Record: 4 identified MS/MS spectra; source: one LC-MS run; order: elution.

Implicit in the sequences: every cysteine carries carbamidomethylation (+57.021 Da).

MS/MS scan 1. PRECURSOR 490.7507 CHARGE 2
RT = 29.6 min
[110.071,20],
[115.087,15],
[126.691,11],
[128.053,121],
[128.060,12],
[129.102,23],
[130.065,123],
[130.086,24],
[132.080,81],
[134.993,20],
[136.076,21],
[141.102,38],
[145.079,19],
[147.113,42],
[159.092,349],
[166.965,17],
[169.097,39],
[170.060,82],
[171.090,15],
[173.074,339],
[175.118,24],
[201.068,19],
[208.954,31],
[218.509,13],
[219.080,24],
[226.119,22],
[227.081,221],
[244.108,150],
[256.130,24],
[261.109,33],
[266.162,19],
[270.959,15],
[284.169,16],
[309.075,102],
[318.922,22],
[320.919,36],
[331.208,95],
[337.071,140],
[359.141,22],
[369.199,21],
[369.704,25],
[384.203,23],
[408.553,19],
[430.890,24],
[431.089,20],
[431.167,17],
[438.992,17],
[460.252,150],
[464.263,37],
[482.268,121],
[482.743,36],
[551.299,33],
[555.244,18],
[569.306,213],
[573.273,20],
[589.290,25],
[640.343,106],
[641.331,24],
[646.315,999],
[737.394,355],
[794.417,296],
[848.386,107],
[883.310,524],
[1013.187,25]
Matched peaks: 110.071 immonium H, 129.102 y1-18, 130.086 y1-17, 147.113 y1, 159.092 immonium W, 226.119 int(GPA), 244.108 b2, 256.130 int(PAS), 266.162 y2-18, 284.169 y2, 369.199 y7(2+), 464.263 y4-18, 482.268 y4, 551.299 y5-18, 569.306 y5, 640.343 y6, 737.394 y7, 794.417 y8
Proposed sequence: WGPASPTHK
Conf.: secure, 99%
Close rivals: nothing close
Modified residues: none
Monoisotopic mass: 979.4876 Da
Bond coverage: 7 of 8

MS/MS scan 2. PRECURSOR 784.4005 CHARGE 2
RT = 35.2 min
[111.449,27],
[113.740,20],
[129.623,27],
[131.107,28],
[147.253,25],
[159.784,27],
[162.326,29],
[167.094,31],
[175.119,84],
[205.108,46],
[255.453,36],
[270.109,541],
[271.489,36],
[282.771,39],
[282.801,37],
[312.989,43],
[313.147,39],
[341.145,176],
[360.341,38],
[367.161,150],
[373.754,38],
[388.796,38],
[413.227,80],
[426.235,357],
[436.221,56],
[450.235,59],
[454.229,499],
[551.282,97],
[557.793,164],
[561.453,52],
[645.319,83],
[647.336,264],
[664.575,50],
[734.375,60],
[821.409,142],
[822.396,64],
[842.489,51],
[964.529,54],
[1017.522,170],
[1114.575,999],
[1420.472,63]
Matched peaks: 175.119 y1, 270.109 b3, 341.145 b4, 413.227 y3, 426.235 a5, 436.221 b5-18, 454.229 b5, 551.282 b6, 557.793 y10(2+), 647.336 y5, 734.375 y6, 821.409 y7, 1017.522 y9, 1114.575 y10
Proposed sequence: PGDALPPVSSPHTHR
Conf.: secure, 99%
Close rivals: nothing close
Modified residues: none
Monoisotopic mass: 1566.7903 Da
Bond coverage: 9 of 14

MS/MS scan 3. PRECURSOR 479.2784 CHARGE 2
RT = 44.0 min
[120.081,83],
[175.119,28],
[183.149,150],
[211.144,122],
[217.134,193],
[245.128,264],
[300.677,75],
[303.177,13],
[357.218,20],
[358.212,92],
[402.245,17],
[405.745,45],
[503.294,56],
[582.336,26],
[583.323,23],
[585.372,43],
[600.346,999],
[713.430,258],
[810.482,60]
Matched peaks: 120.081 immonium F, 175.119 y1, 183.149 int(PL-28), 211.144 int(PL), 217.134 a2, 245.128 b2, 300.677 y5(2+), 303.177 y2, 357.218 y6(2+), 358.212 b3, 402.245 y3, 405.745 y7(2+), 503.294 y4, 582.336 y5-18, 583.323 y5-17, 600.346 y5, 713.430 y6, 810.482 y7
Proposed sequence: FPLPTVQR
Conf.: secure, 99%
Close rivals: nothing close
Modified residues: none
Monoisotopic mass: 956.5444 Da
Bond coverage: 7 of 7

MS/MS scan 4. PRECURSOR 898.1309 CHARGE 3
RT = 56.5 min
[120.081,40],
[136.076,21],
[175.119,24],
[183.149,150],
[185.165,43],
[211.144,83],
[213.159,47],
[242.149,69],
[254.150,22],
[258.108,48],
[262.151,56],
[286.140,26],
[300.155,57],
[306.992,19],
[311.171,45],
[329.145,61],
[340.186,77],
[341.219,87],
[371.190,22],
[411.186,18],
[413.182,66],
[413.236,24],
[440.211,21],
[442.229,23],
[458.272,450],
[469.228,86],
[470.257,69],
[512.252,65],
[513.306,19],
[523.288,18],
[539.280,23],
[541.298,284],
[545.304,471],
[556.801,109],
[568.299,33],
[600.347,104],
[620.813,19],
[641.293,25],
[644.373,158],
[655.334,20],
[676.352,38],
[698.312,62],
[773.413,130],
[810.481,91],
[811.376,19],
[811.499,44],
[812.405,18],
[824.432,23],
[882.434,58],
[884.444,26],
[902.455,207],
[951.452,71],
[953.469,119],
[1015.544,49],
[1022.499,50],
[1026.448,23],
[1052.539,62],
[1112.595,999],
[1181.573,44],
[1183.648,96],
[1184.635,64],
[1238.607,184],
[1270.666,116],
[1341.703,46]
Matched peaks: 175.119 y1, 183.149 int(PI-28), 185.165 a2, 211.144 int(PI), 213.159 b2, 242.149 int(LQ), 258.108 int(QE), 262.151 y2, 286.140 int(VEG), 300.155 int(EGL), 329.145 int(QEA), 340.186 int(PIE), 341.219 b3, 371.190 int(LQE), 413.182 int(PWE), 442.229 int(LQEA), 458.272 y4, 469.228 int(PIEE), 470.257 b4, 512.252 int(PWEV), 513.306 a5, 523.288 b5-18, 541.298 b5, 545.304 y5, 556.801 y10(2+), 568.299 int(PIEEV), 641.293 int(PWEVE), 644.373 y6, 655.334 int(PIEEVS), 698.312 int(PWEVEG), 773.413 y7, 824.432 b7, 884.444 y8-18, 902.455 y8, 953.469 b8, 1015.544 y9, 1052.539 b9, 1112.595 y10, 1181.573 b10, 1238.607 b11, 1270.666 y12, 1341.703 y13
Proposed sequence: VLQEAPWEVEGLASAPIEEVSPVSR
Conf.: secure, 99%
Close rivals: nothing close
Modified residues: none
Monoisotopic mass: 2691.3756 Da
Bond coverage: 20 of 24

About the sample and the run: Sample from Homo sapiens. Ions fragmented via HCD.